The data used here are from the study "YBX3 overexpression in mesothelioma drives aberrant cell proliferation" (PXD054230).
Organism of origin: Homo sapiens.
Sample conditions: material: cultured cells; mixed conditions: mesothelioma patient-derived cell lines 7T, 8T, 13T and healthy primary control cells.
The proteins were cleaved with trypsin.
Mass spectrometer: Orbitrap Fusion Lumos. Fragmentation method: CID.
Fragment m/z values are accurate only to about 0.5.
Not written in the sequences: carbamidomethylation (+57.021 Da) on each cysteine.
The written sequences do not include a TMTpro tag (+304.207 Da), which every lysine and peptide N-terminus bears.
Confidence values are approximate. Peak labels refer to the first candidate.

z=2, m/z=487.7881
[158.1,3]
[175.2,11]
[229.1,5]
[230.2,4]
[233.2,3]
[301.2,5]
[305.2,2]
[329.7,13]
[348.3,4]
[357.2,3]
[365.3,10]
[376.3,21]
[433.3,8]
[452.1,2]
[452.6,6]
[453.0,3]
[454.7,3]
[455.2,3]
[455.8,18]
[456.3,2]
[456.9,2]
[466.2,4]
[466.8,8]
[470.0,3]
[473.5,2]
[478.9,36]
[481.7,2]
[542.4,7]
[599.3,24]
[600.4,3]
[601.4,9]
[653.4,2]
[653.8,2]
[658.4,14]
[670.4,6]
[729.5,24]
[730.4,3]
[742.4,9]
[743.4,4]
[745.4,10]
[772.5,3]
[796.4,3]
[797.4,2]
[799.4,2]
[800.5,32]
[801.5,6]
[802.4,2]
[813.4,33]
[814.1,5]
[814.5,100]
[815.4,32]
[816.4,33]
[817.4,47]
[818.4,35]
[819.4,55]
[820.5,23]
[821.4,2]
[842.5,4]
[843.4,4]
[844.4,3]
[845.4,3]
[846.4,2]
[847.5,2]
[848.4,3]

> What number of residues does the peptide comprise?
Its length is 8 residues.

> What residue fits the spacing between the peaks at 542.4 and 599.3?
The match is glycine (G): gap 56.9, residue mass 57.0.

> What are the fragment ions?
y1	175.2
y6	542.4
y7	599.3
b1	376.3
b2	433.3
b4	601.4
b5	658.4
b6	729.5
b7	800.5
y1-NH3	158.1
y2-NH3	229.1
y4-NH3	357.2
a1	348.3
a7	772.5
p-H2O^2	478.9
y7 M+1	600.4
b6 M+1	730.4
b7 M+1	801.5

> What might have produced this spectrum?
AGPAGAAR
Est. probability: 99%
Competing matches: none close